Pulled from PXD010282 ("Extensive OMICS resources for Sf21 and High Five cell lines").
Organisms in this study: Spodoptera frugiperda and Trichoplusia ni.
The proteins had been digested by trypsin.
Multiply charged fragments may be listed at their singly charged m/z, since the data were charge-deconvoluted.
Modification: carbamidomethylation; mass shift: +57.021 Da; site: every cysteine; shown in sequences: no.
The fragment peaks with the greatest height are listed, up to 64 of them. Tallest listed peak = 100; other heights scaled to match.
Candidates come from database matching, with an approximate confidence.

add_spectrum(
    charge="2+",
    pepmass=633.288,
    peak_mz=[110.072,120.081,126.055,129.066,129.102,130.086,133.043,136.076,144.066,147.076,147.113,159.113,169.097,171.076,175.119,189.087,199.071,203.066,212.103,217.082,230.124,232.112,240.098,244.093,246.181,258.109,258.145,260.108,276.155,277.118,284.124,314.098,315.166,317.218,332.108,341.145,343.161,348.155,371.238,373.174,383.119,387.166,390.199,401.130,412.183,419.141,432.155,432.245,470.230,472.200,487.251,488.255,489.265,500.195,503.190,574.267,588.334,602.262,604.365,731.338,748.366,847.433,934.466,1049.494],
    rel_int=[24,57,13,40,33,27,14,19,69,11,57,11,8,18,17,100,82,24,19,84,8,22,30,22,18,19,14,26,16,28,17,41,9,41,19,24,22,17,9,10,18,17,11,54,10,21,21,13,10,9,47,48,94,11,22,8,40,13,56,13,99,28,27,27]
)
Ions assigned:
147.113 y1 +K
246.181 y2 +V
317.218 y3 +A
432.245 y4 +D
489.265 y5 +G
588.334 y6 +V
748.366 y7 +C
847.433 y8 +V
934.466 y9 +S
1049.494 y10 +D
217.082 b2 +DT
332.108 b3 +D
419.141 b4 +S
129.102 y1-H2O
130.086 y1-NH3
731.338 y7-NH3
199.071 b2-H2O
314.098 b3-H2O
401.130 b4-H2O
500.195 b5-H2O
189.087 a2
203.066 internal-DS
232.112 internal-VC-CO
244.093 internal-GDA
260.108 internal-VC
343.161 internal-VGDA
432.155 internal-CVGD
133.043 Imm-C(cam)
ID: DTDSVCVGDAVK
Confidence in the match: 0.99
PTMs: only the fixed ones | Chemical formula: C50H84N14O22S | Monoisotopic mass: 1264.5605 Da | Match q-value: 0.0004 | Observed mass: 1264.561 Da | Stretches of unproven order: D1-T2